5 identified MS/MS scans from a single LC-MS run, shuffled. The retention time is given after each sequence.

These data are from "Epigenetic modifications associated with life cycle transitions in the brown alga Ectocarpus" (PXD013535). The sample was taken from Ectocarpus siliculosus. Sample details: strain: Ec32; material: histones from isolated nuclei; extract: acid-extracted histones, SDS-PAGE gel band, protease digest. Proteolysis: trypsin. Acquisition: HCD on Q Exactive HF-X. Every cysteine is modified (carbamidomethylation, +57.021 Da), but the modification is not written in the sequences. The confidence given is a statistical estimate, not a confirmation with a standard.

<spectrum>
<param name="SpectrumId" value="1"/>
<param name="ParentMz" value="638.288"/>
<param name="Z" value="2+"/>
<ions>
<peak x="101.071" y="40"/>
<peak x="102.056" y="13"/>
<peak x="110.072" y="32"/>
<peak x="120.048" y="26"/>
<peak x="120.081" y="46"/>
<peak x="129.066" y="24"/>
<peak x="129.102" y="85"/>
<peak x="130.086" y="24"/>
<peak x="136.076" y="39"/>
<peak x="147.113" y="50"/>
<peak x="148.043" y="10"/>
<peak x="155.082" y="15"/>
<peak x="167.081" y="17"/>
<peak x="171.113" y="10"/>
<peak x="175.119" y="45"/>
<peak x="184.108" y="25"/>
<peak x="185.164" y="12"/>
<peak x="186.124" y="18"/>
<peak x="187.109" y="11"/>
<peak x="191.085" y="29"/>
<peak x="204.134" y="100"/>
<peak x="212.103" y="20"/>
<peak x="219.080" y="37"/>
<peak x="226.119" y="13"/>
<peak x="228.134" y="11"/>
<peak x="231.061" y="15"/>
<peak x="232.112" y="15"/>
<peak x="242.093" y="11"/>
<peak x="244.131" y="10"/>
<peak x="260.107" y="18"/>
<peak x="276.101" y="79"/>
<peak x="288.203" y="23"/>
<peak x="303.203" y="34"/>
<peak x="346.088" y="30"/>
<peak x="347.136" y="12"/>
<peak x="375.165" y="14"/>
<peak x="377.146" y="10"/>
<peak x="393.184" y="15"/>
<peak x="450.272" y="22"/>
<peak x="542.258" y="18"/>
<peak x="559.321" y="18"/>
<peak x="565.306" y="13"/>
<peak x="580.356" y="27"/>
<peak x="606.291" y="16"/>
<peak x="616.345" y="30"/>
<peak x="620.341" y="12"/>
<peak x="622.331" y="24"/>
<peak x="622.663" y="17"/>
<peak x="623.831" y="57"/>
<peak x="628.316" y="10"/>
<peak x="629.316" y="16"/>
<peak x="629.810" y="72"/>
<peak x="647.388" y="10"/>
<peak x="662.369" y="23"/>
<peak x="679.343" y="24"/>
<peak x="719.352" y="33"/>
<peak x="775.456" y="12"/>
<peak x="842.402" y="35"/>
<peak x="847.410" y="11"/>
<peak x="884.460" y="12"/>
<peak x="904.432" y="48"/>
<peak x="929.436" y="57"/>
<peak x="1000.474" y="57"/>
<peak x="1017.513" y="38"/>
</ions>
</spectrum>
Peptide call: GAM(ox)ASYNDFVGK - high
Annotation:
  101.071 a(2)
  120.081 imm. F
  129.066 b(2)
  129.102 y(1)-H2O
  130.086 y(1)-NH3
  136.076 imm. Y
  147.113 y(1)
  186.124 y(2)-H2O
  187.109 y(2)-NH3
  204.134 y(2)
  212.103 b(3)-CH4SO
  276.101 b(3)
  303.203 y(3)
  347.136 b(4)
  377.146 int(NDF)
  450.272 y(4)
  606.291 p-CH4SO^2
  679.343 y(6)
  842.402 y(7)
  929.436 y(8)
  1000.474 y(9)
Recorded at 42.7 min

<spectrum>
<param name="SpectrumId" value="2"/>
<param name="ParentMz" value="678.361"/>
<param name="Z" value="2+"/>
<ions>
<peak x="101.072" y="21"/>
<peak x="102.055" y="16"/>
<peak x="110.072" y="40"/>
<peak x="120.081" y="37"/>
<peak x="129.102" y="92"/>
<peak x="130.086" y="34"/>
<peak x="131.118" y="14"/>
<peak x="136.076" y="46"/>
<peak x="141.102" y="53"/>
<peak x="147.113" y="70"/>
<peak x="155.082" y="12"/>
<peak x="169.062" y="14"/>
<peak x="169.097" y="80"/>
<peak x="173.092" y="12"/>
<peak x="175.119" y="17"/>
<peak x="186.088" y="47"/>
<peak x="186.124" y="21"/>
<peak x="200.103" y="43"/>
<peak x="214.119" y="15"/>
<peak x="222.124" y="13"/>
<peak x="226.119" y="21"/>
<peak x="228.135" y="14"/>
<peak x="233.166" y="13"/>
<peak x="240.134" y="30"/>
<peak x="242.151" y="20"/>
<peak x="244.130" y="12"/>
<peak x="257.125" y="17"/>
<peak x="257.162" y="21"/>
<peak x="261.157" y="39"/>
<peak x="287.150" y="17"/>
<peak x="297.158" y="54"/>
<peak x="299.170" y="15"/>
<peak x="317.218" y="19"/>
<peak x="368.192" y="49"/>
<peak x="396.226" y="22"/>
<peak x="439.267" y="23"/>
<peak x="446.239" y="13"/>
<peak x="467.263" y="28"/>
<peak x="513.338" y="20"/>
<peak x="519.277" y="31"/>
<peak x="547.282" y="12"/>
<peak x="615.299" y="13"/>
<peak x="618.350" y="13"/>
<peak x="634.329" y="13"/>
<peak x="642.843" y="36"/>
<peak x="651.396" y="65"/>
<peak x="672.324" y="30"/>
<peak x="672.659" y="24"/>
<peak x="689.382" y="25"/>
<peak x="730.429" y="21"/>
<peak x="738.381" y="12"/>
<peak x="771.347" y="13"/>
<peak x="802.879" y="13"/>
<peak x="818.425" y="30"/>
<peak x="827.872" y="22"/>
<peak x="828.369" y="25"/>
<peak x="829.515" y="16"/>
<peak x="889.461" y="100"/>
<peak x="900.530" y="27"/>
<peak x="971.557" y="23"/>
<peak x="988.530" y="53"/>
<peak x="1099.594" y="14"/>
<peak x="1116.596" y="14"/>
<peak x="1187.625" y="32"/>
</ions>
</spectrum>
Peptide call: APAQVAEAVSDAVK - high
Annotation:
  101.072 imm. Q
  102.055 imm. E
  129.102 y(1)-H2O
  130.086 y(1)-NH3
  141.102 a(2)
  147.113 y(1)
  169.097 b(2)
  200.103 int(AQ)
  222.124 b(3)-H2O
  228.135 int(QV)
  240.134 b(3)
  297.158 int(PAQ)
  299.170 int(AQV)
  317.218 y(3)
  368.192 b(4)
  396.226 int(PAQV)
  439.267 a(5)
  467.263 b(5)
  519.277 y(5)
  618.350 y(6)
  634.329 y(13)-NH3^2
  642.843 y(13)^2
  689.382 y(7)
  738.381 b(8)
  818.425 y(8)
  889.461 y(9)
  988.530 y(10)
  1116.596 y(11)
  1187.625 y(12)
Recorded at 52.7 min

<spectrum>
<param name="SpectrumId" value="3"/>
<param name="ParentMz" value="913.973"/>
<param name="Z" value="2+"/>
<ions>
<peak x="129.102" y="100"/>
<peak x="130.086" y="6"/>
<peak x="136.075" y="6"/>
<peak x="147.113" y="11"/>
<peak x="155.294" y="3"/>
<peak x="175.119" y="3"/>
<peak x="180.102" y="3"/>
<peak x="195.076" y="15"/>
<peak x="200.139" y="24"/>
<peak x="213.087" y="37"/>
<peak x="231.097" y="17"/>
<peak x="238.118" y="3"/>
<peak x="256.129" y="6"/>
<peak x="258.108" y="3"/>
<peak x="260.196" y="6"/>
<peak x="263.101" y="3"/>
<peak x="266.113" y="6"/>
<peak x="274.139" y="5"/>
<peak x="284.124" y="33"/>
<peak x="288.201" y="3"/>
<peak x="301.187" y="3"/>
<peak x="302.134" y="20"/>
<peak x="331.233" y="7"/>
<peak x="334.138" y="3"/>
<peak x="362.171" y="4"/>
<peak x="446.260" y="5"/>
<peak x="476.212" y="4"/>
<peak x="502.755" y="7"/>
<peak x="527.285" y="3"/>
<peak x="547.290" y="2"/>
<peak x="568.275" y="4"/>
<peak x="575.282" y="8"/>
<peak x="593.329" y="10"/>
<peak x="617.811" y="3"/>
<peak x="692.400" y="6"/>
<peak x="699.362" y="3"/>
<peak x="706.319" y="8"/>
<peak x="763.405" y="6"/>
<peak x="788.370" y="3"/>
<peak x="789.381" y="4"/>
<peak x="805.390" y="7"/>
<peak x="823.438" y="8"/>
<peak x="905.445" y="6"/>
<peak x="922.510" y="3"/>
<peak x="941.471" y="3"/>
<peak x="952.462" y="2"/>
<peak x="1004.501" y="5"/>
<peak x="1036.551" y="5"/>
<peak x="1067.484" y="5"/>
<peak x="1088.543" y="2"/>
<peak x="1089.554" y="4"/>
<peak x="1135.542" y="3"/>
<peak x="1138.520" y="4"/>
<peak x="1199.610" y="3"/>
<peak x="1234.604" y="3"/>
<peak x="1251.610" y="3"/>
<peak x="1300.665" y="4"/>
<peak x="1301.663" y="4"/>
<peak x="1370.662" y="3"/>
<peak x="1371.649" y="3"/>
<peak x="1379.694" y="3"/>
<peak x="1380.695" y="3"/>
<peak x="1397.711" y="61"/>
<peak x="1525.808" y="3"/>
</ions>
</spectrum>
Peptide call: (ac)-STAKPTYNVMVFDAIK - high
Annotation:
  129.102 y(1)-H2O
  130.086 y(1)-NH3
  136.075 imm. Y
  147.113 y(1)
  200.139 int(AK)
  213.087 b(2)-H2O
  231.097 b(2)
  260.196 y(2)
  263.101 int(FD)
  274.139 a(3)
  284.124 b(3)-H2O
  301.187 int(TAK)
  302.134 b(3)
  331.233 y(3)
  334.138 int(FDA)
  362.171 int(PTY)
  446.260 y(4)
  476.212 int(PTYN)
  502.755 b(9)^2
  527.285 b(5)
  568.275 b(10)^2
  575.282 int(PTYNV)
  593.329 y(5)
  617.811 b(11)^2
  692.400 y(6)
  699.362 y(12)^2
  706.319 int(PTYNVM)
  763.405 y(13)^2
  823.438 y(7)
  922.510 y(8)
  1004.501 b(9)
  1036.551 y(9)
  1135.542 b(10)
  1199.610 y(10)
  1234.604 b(11)
  1300.665 y(11)
  1301.663 y(11) M+1
  1379.694 y(12)-H2O
  1380.695 y(12)-NH3
  1397.711 y(12)
  1525.808 y(13)
Recorded at 75.3 min

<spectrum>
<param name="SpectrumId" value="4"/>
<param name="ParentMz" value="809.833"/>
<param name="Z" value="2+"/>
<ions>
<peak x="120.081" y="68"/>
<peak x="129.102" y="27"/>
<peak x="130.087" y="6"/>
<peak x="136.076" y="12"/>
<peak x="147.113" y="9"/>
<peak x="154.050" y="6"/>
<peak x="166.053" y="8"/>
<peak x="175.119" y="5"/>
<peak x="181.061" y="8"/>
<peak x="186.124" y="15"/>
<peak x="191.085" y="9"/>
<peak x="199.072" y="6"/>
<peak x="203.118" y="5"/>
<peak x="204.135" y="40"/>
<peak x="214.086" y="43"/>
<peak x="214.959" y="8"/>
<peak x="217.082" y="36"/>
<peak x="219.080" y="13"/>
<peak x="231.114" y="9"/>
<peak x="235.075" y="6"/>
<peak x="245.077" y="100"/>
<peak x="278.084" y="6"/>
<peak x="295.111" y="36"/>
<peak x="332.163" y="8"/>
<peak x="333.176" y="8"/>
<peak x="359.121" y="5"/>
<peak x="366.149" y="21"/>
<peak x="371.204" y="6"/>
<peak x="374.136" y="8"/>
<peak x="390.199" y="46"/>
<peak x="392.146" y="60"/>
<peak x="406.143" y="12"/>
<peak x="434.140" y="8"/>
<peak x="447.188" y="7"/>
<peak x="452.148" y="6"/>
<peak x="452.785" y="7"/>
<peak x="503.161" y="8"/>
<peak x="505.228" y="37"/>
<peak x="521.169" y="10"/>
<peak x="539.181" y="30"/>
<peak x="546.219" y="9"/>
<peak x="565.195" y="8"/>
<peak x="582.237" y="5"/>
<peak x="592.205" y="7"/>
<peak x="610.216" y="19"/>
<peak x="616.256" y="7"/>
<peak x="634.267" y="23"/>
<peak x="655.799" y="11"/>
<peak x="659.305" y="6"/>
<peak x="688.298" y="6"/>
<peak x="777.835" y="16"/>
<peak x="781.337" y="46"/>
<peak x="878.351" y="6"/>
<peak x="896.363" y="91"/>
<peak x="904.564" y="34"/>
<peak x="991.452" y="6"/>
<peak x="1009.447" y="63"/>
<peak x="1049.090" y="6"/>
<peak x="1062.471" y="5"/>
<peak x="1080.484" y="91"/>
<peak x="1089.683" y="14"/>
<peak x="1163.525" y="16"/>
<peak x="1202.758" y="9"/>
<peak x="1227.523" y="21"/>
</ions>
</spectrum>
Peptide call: DEFM(ox)ALDFEDGEGK - high
Annotation:
  120.081 imm. F
  129.102 y(1)-H2O
  130.087 y(1)-NH3
  147.113 y(1)
  186.124 y(2)-H2O
  191.085 int(M(ox)A-CO)
  204.135 y(2)
  217.082 a(2)
  219.080 int(M(ox)A)
  245.077 b(2)
  295.111 int(FM(ox))
  332.163 int(M(ox)AL)
  333.176 y(3)
  359.121 int(DGEG)
  366.149 int(FM(ox)A)
  374.136 b(3)-H2O
  390.199 y(4)
  392.146 b(3)
  447.188 int(M(ox)ALD)
  505.228 y(5)
  521.169 b(4)-H2O
  539.181 b(4)
  546.219 b(5)-CH4SO
  592.205 b(5)-H2O
  610.216 b(5)
  616.256 y(6)-H2O
  634.267 y(6)
  659.305 b(6)-CH4SO
  777.835 p-CH4SO^2
  781.337 y(7)
  878.351 y(8)-H2O
  896.363 y(8)
  1009.447 y(9)
  1062.471 y(10)-H2O
  1080.484 y(10)
  1163.525 y(11)-CH4SO
  1227.523 y(11)
Further peaks fit a co-eluting peptide: VSM(ox)YNDEIFIIGKPPILLHSK [z=3] - y(3) 371.204, y(8) 904.564, y(10) 1089.683, y(11) 1202.758
Recorded at 71.8 min

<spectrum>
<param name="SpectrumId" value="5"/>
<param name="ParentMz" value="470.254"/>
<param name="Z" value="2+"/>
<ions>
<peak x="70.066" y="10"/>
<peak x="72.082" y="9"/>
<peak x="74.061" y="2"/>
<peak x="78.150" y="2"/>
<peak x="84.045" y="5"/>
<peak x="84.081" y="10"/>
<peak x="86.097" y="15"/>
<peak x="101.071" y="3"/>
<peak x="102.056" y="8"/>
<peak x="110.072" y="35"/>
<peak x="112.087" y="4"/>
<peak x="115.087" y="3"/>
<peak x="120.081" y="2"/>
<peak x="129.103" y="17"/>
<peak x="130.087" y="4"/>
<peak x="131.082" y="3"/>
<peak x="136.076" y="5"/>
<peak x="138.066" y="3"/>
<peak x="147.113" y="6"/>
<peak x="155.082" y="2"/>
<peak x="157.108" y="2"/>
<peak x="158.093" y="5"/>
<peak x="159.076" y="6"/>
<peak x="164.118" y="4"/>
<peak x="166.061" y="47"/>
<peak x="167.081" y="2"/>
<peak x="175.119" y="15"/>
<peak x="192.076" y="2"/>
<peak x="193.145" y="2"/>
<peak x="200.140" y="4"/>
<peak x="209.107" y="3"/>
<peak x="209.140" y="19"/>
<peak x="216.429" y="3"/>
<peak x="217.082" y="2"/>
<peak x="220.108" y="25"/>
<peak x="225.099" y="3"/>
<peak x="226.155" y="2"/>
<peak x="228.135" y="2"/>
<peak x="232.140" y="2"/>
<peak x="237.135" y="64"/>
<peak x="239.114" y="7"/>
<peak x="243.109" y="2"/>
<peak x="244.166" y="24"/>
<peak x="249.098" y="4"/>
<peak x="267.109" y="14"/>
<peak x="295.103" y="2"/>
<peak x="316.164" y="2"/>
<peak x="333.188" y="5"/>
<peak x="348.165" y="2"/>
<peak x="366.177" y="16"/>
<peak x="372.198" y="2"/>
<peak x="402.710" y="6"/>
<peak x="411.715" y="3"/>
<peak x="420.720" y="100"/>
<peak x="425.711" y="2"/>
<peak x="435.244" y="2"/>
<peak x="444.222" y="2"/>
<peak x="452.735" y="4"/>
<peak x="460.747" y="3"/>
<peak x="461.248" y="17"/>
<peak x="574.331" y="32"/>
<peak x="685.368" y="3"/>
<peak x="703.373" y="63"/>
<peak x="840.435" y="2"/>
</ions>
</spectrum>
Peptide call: VHELQTGR - high
Annotation:
  72.082 imm. V
  74.061 imm. T
  84.045 imm. E-H2O
  86.097 imm. L/I
  101.071 imm. Q
  102.056 imm. E
  110.072 imm. H
  112.087 imm. R-NH3
  131.082 int(TG-CO)
  157.108 y(1)-H2O
  158.093 y(1)-NH3
  159.076 int(TG)
  175.119 y(1)
  209.140 a(2)
  232.140 y(2)
  237.135 b(2)
  239.114 int(HE-CO)
  249.098 int(HE-H2O)
  267.109 int(HE)
  316.164 y(3)-NH3
  333.188 y(3)
  348.165 b(3)-H2O
  366.177 b(3)
  411.715 y(7)-H2O^2
  420.720 y(7)^2
  444.222 y(4)-NH3
  461.248 y(4)
  574.331 y(5)
  685.368 y(6)-H2O
  703.373 y(6)
  840.435 y(7)
Recorded at 19.4 min